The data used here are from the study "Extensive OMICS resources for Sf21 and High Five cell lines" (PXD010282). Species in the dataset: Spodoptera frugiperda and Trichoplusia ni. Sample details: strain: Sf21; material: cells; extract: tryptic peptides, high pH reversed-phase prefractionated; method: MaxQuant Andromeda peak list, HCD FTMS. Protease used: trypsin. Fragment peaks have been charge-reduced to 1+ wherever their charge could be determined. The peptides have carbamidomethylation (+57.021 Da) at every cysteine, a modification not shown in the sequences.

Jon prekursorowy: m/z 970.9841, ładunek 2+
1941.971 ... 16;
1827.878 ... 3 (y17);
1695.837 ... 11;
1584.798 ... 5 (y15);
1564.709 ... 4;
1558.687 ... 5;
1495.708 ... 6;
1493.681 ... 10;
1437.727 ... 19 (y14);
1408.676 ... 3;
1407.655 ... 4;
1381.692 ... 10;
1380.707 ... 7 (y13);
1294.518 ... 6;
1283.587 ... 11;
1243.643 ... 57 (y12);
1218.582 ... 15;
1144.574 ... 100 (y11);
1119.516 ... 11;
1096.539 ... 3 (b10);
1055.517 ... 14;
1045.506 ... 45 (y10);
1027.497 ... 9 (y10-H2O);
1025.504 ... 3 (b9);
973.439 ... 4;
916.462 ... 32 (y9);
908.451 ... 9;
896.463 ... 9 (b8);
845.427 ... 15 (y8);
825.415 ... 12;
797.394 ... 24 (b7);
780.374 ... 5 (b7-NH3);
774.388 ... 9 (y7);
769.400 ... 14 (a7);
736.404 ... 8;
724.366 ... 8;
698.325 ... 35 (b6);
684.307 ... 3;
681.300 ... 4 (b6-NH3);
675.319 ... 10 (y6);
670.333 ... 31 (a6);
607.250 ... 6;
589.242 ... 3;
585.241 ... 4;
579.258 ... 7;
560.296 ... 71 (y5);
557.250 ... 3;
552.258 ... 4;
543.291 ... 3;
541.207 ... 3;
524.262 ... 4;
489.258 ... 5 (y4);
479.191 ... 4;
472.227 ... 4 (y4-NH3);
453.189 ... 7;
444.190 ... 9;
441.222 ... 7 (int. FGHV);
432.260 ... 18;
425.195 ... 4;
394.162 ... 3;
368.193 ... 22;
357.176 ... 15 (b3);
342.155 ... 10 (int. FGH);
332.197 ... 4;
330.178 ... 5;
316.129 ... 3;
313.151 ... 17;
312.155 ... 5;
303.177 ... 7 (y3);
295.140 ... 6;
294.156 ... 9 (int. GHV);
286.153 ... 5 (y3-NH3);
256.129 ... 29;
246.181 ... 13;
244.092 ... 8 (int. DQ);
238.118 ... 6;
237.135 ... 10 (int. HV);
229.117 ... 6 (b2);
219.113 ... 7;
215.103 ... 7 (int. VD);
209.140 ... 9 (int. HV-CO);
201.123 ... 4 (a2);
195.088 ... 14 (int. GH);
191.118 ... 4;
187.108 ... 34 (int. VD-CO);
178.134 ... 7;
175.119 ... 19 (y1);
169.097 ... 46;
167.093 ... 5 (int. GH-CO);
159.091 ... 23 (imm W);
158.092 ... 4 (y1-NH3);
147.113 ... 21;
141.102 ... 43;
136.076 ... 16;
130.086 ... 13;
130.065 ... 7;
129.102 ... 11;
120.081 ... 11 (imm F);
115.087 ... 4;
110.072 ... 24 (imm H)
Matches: {"LDQFGHVVEAAVDAWGAR": "99%"}
Calculated monoisotopic mass: 1939.9541 Da; Precursor mass error: -0.2 ppm; Intensity explained: 58%; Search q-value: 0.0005; Precursor neutral mass: 1939.954 Da